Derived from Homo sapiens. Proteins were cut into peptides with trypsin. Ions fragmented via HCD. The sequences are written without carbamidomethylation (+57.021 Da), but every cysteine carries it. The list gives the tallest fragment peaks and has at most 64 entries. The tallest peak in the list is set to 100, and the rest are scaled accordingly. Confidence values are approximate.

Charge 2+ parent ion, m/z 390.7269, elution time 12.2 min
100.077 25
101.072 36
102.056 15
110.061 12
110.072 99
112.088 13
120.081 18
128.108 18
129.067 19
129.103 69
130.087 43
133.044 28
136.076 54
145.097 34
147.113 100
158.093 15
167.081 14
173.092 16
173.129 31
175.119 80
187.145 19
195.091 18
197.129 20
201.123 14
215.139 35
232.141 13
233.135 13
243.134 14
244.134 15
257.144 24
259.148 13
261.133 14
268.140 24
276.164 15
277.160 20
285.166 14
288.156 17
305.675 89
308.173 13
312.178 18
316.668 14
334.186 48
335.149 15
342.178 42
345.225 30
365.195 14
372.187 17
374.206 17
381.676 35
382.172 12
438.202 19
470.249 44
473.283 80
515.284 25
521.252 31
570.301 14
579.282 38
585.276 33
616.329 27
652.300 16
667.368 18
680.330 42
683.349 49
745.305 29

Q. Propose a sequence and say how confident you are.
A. LGHQLGR - firm, 99%

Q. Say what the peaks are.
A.
- immonium H, 110.072
- y5++, 305.675
- y4, 473.283
- y1, 175.119
- y6++, 334.186
- immonium Q, 101.072
- y3, 345.225
- y6, 667.368
- y1-NH3, 158.093
- b3, 308.173
- immonium R-NH3, 112.088
- y2, 232.141